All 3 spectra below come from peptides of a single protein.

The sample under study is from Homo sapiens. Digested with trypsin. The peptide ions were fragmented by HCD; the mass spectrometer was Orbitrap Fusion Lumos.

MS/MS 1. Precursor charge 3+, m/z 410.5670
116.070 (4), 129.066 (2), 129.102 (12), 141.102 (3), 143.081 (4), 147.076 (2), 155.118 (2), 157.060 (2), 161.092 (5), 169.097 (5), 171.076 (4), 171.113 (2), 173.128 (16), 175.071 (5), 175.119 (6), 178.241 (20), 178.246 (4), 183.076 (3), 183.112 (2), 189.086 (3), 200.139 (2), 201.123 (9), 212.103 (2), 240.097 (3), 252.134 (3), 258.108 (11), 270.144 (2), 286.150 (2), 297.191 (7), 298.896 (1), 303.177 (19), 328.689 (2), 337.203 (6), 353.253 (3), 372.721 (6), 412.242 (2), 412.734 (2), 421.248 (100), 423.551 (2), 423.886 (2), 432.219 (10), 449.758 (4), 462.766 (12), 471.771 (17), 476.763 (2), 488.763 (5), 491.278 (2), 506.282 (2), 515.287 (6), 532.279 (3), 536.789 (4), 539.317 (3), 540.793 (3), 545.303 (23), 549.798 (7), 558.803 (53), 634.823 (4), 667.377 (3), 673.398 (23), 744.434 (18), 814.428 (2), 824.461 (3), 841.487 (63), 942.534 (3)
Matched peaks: y1+ (175.12); y2+ (303.18); y3+ (432.22); y4+ (545.30); y5+ (673.40); y5++ (337.20); y6+ (744.43); y6++ (372.72); y7+ (841.49); y7++ (421.25); y8+ (942.53); y8++ (471.77); y9++ (515.29); y10++ (558.80); b2+ (201.12); y2-NH3+ (286.15); y5-NH3++ (328.69); y7-NH3+ (824.46); y7-H2O++ (412.24); y7-NH3++ (412.73); y8-H2O++ (462.77); y9-H2O++ (506.28); y10-H2O++ (549.80); b2-H2O+ (183.11); b3-H2O+ (270.14); b7-H2O+ (667.38); a2+ (173.13); int(PA-CO) (141.10); int(SS-CO) (147.08); int(SS-H2O) (157.06); int(ST-CO) (161.09); int(PA) (169.10); int(ST-H2O) (171.08); int(SS) (175.07); int(ST) (189.09); int(AK) (200.14); int(EQ-H2O) (240.10); int(EQ) (258.11); int(PAK) (297.19); int(PAKLE) (539.32)
Putative peptide: ISSTPAKLEQR (99%)

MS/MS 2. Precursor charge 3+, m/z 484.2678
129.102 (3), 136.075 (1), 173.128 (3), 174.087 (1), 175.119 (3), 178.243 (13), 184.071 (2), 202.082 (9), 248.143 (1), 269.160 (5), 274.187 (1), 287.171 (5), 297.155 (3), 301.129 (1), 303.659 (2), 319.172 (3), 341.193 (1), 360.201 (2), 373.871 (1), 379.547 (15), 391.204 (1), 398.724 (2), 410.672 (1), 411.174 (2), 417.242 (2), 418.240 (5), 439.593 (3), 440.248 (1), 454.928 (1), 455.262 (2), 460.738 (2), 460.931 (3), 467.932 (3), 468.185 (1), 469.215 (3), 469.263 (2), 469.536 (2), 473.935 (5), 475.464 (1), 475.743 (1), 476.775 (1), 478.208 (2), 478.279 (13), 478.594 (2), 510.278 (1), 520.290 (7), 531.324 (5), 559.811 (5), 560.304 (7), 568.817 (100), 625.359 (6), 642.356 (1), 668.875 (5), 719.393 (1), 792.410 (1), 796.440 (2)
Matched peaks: y1+ (175.12); y3+ (319.17); y4+ (418.24); y5+ (531.32); y7+ (796.44); y7++ (398.72); y8++ (476.78); y9++ (520.29); y10++ (568.82); y11++ (625.36); y11+++ (417.24); y12++ (668.88); b3+ (202.08); b8+ (792.41); b9++ (460.74); y6-NH3+ (642.36); y10-H2O++ (559.81); y10-NH3++ (560.30); b3-H2O+ (184.07); b4-H2O+ (297.16); a3+ (174.09); precursor-NH3+++ (478.59); int(PSR) (341.19); int(HQIV) (478.28); int(PSRHQI) (719.39)
Putative peptide: GGSLPSRHQIVGSR (99%)

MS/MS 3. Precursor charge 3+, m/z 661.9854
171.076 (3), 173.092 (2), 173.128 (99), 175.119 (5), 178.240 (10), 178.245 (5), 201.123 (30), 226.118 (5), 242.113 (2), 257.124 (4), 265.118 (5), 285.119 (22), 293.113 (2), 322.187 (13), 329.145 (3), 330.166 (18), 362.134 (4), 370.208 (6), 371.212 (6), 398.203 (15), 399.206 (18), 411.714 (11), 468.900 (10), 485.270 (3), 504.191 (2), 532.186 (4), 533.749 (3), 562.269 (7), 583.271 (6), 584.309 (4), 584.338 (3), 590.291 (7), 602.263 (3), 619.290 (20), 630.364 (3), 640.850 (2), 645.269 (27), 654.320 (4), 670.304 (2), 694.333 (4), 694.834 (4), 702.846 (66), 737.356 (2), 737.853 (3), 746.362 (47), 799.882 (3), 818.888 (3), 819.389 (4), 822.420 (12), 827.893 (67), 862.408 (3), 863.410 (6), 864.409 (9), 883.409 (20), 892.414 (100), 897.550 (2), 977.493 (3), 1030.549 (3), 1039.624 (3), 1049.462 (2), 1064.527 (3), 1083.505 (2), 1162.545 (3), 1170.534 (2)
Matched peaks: y1+ (175.12); y2+ (322.19); y3++ (226.12); y7+ (822.42); y7++ (411.71); y9++ (533.75); y10++ (590.29); y11++ (654.32); y12++ (702.85); y13++ (746.36); y14++ (827.89); y15++ (892.41); b2+ (201.12); b3+ (330.17); y9-NH3+ (1049.46); y12-NH3++ (694.33); y13-H2O++ (737.36); y13-NH3++ (737.85); y14-H2O++ (818.89); y14-NH3++ (819.39); y15-H2O++ (883.41); a2+ (173.13); int(EY-CO) (265.12); int(EY) (293.11); int(PQLED) (583.27); y12-NH3++ isotope (694.83)
Putative peptide: SIEYSPQLEDAGSREFR (99%)

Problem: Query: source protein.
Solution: Basement membrane-specific heparan sulfate proteoglycan core protein (HSPG2, P98160).